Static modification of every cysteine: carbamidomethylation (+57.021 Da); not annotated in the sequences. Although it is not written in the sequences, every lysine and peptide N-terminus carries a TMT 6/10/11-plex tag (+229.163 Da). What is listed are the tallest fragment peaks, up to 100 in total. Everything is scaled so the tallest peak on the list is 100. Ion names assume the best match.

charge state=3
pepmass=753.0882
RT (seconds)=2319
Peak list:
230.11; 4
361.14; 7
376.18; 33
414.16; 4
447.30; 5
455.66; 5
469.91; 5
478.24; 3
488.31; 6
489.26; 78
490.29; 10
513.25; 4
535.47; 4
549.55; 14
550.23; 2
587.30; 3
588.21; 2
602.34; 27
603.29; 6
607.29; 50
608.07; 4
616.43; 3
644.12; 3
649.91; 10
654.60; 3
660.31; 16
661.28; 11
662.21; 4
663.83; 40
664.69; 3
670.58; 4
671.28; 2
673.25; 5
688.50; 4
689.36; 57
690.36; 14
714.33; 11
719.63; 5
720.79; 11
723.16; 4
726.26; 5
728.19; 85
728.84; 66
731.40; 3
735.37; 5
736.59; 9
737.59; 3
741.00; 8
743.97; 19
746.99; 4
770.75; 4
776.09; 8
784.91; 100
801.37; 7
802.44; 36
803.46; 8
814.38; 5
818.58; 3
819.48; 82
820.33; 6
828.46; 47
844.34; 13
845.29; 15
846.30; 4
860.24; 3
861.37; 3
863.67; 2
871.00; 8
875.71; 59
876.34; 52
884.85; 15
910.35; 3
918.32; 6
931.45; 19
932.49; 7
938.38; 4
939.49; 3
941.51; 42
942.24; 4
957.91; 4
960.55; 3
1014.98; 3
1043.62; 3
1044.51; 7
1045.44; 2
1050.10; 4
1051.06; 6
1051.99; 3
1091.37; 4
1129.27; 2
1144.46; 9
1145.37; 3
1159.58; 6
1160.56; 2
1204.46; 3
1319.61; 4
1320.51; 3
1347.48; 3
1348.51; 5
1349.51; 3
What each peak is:
mz,ion
376.18,y1
489.26,y2
602.34,y3
689.36,y4
802.44,y5
931.45,y6
1044.51,y7
1159.58,y8
1319.61,y9
660.31,y9²⁺
728.84,y10²⁺
957.91,y14²⁺
414.16,b2
513.25,b3
673.25,b4
801.37,b5
938.38,b6
549.55,b7²⁺
607.29,b8²⁺
663.83,b9²⁺
728.19,b10²⁺
784.91,b11²⁺
828.46,b12²⁺
884.85,b13²⁺
941.51,b14²⁺
776.09,b11-H2O²⁺
819.48,b12-H2O²⁺
876.34,b13-H2O²⁺ or b13-NH3²⁺
490.29,y2 13C
603.29,y3 13C
690.36,y4 13C
803.46,y5 13C
932.49,y6 13C
939.49,b6 13C
1045.44,y7 13C
1160.56,y8 13C
1320.51,y9 13C
Best match: LAVCQHCDLELSILK
How sure: 99%
Modifications: only the fixed ones; Monoisotopic mass: 2256.2376 Da; Precursor mass error: +2.3 ppm; Backbone bonds with an ion: 14 of 14; Protein match: TRAF-type zinc finger domain-containing protein 1 (TRAFD1, O14545); Organism: Homo sapiens; Measured neutral mass: 2256.243 Da; Order taken from the database: none

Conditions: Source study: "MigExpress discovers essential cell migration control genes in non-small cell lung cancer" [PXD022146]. This sample is of Homo sapiens origin. Conditions of this sample: material: cultured cells (cell lysate); medium: RPMI with 10% FBS. Proteins were cut into peptides with trypsin. Mass spectrometer Orbitrap Fusion Lumos, fragmentation CID. Low-resolution MS/MS; allow 0.5 m/z on fragment masses.